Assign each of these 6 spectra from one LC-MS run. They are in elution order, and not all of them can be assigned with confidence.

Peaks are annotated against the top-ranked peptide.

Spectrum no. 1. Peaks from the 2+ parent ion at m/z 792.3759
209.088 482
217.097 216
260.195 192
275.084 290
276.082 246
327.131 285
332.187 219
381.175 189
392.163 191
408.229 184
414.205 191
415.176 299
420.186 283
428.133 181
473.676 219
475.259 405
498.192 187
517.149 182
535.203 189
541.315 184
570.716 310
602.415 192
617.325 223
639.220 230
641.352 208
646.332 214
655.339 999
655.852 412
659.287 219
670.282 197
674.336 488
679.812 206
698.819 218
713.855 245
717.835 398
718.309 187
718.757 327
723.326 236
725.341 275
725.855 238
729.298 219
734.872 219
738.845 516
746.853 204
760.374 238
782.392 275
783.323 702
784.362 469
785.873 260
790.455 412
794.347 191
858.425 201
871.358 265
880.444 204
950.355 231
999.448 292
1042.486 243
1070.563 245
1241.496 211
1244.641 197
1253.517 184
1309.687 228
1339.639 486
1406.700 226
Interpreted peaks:
260.195	y2 +LK
1070.563	y10
1309.687	y13 +PAA
655.339	y13^2+
275.084	b2 +C(cam)N
535.203	b10^2+
570.716	b11^2+ +A
1253.517	b12 +I
646.332	y13-H2O^2+
1406.700	y14-NH3
950.355	b9-H2O
ID: C(cam)NPAASDHDTAIALK
Assignment confidence: 90%
Could also be: none found
Intensity explained: 19%
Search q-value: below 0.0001
Protein match: Plexin-C1 (PLXNC1, O60486)
Residues: 194-208
Order not fixed by the main ion series: C1-N2, P3-A5, S6-T10, L14-K15

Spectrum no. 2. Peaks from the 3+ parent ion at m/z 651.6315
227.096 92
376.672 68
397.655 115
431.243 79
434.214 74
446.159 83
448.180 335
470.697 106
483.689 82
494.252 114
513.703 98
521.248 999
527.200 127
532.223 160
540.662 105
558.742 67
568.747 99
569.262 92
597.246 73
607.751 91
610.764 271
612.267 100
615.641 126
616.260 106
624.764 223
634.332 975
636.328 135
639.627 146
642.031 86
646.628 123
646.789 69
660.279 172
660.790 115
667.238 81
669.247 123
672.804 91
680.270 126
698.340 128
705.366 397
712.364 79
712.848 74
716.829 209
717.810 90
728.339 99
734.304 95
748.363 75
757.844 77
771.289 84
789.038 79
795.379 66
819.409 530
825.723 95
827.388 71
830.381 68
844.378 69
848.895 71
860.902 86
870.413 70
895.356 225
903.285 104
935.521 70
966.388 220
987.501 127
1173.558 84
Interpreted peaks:
434.214	y3 +VC(cam)R
521.248	y4 +S
634.332	y5 +I
705.366	y6 +A
819.409	y7 +N
987.501	y9 +PA
494.252	y9^2+
1173.558	y11 +DA
712.364	y13^2+ +HL
860.902	y15^2+ +HC(cam)
667.238	b5
895.356	b7 +LD
448.180	b7^2+
966.388	b8 +A
532.223	b9^2+ +P
624.764	b11^2+ +AN
660.279	b12^2+ +A
716.829	b13^2+ +I
558.742	b10-H2O^2+
616.260	b11-NH3^2+
ID: TMHC(cam)HLDAPANAISVC(cam)R
Assignment confidence: 99%
Could also be: none found
Intensity explained: 55%
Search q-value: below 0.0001
Protein match: GATOR2 complex protein WDR24 (WDR24, Q96S15)
Residues: 20-36
Order not fixed by the main ion series: T1-M2, H3-C4, V15-R17

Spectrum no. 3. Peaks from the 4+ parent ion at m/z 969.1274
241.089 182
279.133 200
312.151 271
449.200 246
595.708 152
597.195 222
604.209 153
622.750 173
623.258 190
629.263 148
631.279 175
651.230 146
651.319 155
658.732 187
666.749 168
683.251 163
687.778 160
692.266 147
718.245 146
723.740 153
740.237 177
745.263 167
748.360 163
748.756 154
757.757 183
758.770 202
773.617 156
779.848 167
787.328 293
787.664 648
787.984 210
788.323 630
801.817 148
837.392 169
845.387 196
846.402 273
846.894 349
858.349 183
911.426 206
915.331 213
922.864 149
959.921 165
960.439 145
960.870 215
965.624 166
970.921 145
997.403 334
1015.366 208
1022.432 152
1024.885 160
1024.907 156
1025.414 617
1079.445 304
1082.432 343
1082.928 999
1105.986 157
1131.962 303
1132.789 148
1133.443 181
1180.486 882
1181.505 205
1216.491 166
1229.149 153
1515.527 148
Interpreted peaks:
622.750	y10^2+
922.864	y15^2+
1024.907	y17^2+ +GF
1082.432	y18^2+ +D
1131.962	y19^2+ +V
1180.486	y20^2+ +P
787.328	y20^3+
757.757	b13^2+
1015.366	b18^2+
748.756	b13-H2O^2+
787.664	y20^3+ M+1
ID: GNC(cam)FC(cam)YGHASEC(cam)APVDGFNEEVEGMVHGHC(cam)MC(cam)R
Assignment confidence: 60%
Could also be: other [40%]

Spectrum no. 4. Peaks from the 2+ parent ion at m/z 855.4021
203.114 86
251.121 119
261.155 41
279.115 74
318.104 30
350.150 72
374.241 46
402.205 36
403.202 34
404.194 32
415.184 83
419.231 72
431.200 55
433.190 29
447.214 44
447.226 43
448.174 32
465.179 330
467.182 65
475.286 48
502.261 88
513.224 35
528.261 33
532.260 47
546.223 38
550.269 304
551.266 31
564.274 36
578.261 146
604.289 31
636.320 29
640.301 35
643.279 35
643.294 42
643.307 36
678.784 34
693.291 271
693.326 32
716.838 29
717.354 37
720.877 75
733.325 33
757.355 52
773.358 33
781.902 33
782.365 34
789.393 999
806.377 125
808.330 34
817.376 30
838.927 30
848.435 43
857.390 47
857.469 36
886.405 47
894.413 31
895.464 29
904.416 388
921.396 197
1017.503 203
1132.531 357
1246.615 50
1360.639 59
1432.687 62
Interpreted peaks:
261.155	y2 +NK
374.241	y3 +L
475.286	y4 +T
789.393	y7 +PGC(cam)
904.416	y8 +D
1017.503	y9 +L
1132.531	y10 +D
1360.639	y12 +DI
279.115	b2 +FM
350.150	b3 +A
465.179	b4 +D
578.261	b5 +I
693.291	b6 +D
806.377	b7 +L
921.396	b8 +D
886.405	y8-H2O
773.358	y14-NH3^2+
251.121	a2
550.269	a5
415.184	ADID internal
ID: FMADIDLDPGC(cam)TLNK
Assignment confidence: 99%
Could also be: none found
Intensity explained: 68%
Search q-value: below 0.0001
Protein match: Threonine--tRNA ligase 1, cytoplasmic (TARS1, P26639)
Residues: 646-660
Order not fixed by the main ion series: F1-M2, P9-C11, N14-K15

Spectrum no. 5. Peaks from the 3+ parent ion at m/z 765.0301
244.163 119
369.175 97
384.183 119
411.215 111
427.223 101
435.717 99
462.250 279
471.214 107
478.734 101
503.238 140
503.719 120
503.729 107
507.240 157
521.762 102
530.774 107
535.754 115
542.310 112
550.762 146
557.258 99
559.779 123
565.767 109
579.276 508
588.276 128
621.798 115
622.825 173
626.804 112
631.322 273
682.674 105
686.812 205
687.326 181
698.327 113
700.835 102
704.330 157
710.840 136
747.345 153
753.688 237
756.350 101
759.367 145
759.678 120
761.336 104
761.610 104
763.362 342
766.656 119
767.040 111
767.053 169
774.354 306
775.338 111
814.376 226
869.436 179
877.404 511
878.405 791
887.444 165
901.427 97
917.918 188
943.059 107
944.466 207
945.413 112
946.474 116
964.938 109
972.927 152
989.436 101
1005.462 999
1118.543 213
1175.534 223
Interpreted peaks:
462.250	y4
763.362	y6 +DW
877.404	y7 +N
1005.462	y8 +Q
503.238	y8^2+
1118.543	y9 +L
559.779	y9^2+
687.326	b6
774.354	b7 +S
887.444	b8 +L
944.466	b9 +G
1175.534	b12 +SGS
588.276	b12^2+
550.762	y9-H2O^2+
756.350	b7-H2O
869.436	b8-H2O
507.240	b10-H2O^2+
535.754	b11-H2O^2+
579.276	b12-H2O^2+
814.376	b16-H2O^2+
759.367	parent-NH3^3+
ID: GPHFTFSLGSGSLQNDWEVSK
Assignment confidence: 90%
Could also be: none found
Intensity explained: 47%
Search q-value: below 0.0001
Protein match: Cadherin-17 (CDH17, Q12864)
Residues: 700-720
Order not fixed by the main ion series: G1-F6, S10-S12, D16-W17, E18-K21

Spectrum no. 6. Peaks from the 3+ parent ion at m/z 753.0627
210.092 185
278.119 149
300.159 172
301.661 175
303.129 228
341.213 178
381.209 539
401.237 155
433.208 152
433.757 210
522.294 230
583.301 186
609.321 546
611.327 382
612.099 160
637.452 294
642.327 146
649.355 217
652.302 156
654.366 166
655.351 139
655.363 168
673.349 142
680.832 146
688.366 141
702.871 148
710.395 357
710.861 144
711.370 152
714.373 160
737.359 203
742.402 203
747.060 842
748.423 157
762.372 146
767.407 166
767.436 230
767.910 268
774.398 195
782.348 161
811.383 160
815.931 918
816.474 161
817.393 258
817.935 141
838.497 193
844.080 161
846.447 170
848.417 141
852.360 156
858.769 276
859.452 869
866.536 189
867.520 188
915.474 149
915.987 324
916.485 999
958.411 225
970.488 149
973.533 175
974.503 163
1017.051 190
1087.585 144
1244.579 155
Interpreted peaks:
654.366	y5
767.436	y6 +L
433.757	y7^2+ +V
642.327	y10^2+ +C(cam)WA
710.861	y11^2+ +H
767.407	y12^2+ +L
815.931	y13^2+ +P
859.452	y14^2+ +S
915.987	y15^2+ +L
522.294	b5-H2O
609.321	b6-H2O
747.060	parent-H2O^3+
401.237	SLLS internal
767.910	y12^2+ M+1
ID: EPSLLSPLHC(cam)WAVLLQHTR
Assignment confidence: 90%
Could also be: none found
Intensity explained: 34%
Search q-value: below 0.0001
Protein match: Rho GTPase-activating protein 4 (ARHGAP4, P98171)
Residues: 93-111
Order not fixed by the main ion series: E1-L4, C10-A12, L15-R19

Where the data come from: Source species: Homo sapiens. Proteomic and phosphoproteomic profiling of esophagogastric junction adenocarcinoma tumors and paired normal adjacent tissues from patients. The design supports tumor versus normal adjacent tissue comparisons and comparison of proteomic subtypes among tumors. Experimental condition: material: esophagogastric junction tissue. Digestion protease: trypsin. For these measurements the instrument was autoflex.